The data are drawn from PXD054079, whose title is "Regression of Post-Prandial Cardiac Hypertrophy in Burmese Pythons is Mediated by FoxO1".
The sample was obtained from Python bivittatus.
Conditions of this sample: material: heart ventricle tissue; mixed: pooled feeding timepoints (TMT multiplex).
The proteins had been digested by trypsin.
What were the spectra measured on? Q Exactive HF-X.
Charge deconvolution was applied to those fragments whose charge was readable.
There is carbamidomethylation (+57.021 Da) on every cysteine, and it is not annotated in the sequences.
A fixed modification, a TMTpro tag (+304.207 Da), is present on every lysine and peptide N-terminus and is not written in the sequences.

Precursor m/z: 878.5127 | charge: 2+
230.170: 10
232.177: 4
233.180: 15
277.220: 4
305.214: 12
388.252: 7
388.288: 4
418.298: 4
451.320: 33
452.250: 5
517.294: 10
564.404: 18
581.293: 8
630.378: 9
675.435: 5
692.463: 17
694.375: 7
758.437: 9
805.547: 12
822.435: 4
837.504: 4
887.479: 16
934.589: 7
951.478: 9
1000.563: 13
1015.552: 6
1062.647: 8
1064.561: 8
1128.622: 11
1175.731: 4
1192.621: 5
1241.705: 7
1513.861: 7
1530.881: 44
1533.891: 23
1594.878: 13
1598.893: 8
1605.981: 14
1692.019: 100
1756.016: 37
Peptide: M[Oxidation]ELQEIQLK [50%] or M[Oxidation]EIQEIQLK [45%]
Measured neutral mass: 1755.011 Da
Peak labels for the leading candidate:
y1 +K: 451.320
y2 +L: 564.404
y3 +Q: 692.463
y4 +I: 805.547
y5 +E: 934.589
y6 +Q: 1062.647
y7 +L: 1175.731
b1 +M[Oxidation]: 452.250
b2 +E: 581.293
b3 +L: 694.375
b4 +Q: 822.435
b5 +E: 951.478
b6 +I: 1064.561
b7 +Q: 1192.621
y3-NH3: 675.435
b2-CH4SO: 517.294
b3-CH4SO: 630.378
b4-CH4SO: 758.437
b5-CH4SO: 887.479
b6-CH4SO: 1000.563
b7-CH4SO: 1128.622
b8-CH4SO: 1241.705
prec: 1756.016
cleaved tag: 305.214